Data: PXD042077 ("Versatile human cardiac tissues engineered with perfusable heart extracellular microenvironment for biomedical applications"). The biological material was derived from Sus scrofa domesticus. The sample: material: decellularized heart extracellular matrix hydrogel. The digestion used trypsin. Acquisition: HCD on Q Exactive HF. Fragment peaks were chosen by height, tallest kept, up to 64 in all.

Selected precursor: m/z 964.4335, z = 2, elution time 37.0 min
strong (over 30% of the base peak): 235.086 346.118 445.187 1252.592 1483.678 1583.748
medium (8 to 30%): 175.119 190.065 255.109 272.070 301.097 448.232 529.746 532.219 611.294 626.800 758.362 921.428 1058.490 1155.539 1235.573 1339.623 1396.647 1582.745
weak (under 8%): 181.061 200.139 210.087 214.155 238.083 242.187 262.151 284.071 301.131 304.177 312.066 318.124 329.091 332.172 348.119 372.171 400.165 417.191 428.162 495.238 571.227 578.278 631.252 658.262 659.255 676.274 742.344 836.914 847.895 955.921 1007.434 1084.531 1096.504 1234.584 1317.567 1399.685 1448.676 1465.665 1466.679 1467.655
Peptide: [+57.0215]-C[+57.0215]QVSGSPPHYFYWSR 0.70
Neutral mass: 1926.852 Da
Peaks accounted for: 346.118 (b2), 1252.592 (y9), 1483.678 (y12), 445.187 (b3), 1583.748 (y13 M+1), 1582.745 (y13), 190.065 (a1), 1396.647 (y11), 626.800 (y9^2), 758.362 (y5), 1155.539 (y8), 921.428 (y6), 611.294 (y4), 1339.623 (y10), 448.232 (y3), 529.746 (y7^2), 1235.573 (y9-NH3), 175.119 (y1), 1058.490 (y7), 532.219 (b4), 318.124 (a2), 262.151 (y2), 658.262 (b6-H2O), 417.191 (a3), 1466.679 (y12-H2O M+1), 571.227 (b5-H2O), 1007.434 (b9), 1465.665 (y12-H2O), 578.278 (y8^2), 955.921 (precursor-NH3^2), 301.131 (internal HY), 428.162 (b3-NH3), 329.091 (b2-NH3), 1234.584 (y9-H2O), 495.238 (internal PPHY), 742.344 (y12^2), 1317.567 (b11), 676.274 (b6), 332.172 (internal PPH)